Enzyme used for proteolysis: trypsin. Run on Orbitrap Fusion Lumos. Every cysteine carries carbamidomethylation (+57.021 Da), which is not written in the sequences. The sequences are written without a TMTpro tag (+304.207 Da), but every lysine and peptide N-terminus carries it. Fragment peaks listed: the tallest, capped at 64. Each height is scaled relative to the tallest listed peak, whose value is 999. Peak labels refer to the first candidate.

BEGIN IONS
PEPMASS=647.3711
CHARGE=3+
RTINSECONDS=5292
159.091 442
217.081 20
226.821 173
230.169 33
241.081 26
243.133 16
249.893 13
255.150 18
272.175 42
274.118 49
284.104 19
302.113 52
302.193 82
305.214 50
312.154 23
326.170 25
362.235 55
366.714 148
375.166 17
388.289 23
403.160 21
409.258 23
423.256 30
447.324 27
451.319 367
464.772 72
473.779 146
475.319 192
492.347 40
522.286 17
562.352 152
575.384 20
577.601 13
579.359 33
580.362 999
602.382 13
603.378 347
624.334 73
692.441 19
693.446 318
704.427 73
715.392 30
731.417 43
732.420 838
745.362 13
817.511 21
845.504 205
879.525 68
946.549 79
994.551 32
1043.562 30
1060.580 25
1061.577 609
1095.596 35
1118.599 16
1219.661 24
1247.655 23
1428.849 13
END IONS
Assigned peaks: y1 +K (451.319), y2 +E (580.362), y3 +I (693.446), y4 +W (879.525), y5 +D (994.551), y6 +T (1095.596), b1 +G (362.235), b2 +L (475.319), b3 +Q (603.378), b4 +E (732.420), b5 +I (845.504), b6 +T (946.549), b7 +D (1061.577), b8 +W (1247.655), y2-H2O (562.352), b4-NH3 (715.392), b7-H2O (1043.562), a2 (447.324), a3 (575.384), a4 (704.427), a5 (817.511), a8 (1219.661), int TD (217.081), int EI (243.133), int DW-CO (274.118), int DW (302.113), int TDW (403.160), imm. W (159.091), cleaved tag (305.214)
Sequence: GLQEITDWIEK, probability 0.99
Mass error: +0.2 ppm; Matched intensity: 81%; Backbone bonds with an ion: 10 of 10